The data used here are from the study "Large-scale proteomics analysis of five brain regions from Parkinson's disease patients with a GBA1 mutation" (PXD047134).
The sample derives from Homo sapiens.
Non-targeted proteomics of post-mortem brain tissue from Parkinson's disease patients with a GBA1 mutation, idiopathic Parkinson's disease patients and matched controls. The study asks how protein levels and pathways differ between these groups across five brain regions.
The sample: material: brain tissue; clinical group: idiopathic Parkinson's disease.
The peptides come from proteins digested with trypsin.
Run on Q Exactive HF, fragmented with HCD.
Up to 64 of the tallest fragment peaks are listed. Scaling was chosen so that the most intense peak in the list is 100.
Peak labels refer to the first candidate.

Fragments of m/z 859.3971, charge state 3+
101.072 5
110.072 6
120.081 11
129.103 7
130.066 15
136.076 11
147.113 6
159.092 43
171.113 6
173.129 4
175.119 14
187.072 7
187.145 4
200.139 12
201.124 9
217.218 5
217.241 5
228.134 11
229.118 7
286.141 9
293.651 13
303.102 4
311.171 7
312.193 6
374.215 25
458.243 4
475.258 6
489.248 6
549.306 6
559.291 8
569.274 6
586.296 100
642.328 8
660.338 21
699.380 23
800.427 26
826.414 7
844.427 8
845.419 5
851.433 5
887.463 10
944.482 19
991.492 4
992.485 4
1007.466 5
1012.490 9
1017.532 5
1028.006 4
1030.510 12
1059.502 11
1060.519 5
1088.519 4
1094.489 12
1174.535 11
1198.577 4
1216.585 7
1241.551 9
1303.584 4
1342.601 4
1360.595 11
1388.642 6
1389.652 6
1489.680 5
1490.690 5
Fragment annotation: [(175.119, "y(1)"), (374.215, "y(3)"), (489.248, "y(4)"), (586.296, "y(5)"), (293.651, "y(5) 2+"), (699.380, "y(6)"), (800.427, "y(7)"), (887.463, "y(8)"), (944.482, "y(9)"), (1059.502, "y(10)"), (1174.535, "y(11)"), (1303.584, "y(12)"), (1360.595, "y(13)"), (312.193, "b(3)"), (475.258, "b(4)"), (660.338, "b(6)"), (844.427, "b(8)"), (1030.510, "b(9)"), (1216.585, "b(10)"), (569.274, "y(5)-NH3"), (1342.601, "y(13)-H2O"), (642.328, "b(6)-H2O"), (826.414, "b(8)-H2O"), (1012.490, "b(9)-H2O"), (1198.577, "b(10)-H2O"), (171.113, "a(2)"), (187.072, "internal GE"), (559.291, "internal PLYGQ"), (101.072, "imm(Q)"), (136.076, "imm(Y)"), (159.092, "imm(W)")]
What it could be:
1) TPLYGQPSWWGEDDGSTLPDAQR, secure
PTMs: none
Molecular formula: C114H162N30O39
Share of listed intensity explained: 68%
Bond coverage: 17 of 22
Source protein: Centrosomal protein of 170 kDa protein B (CEP170B, Q9Y4F5)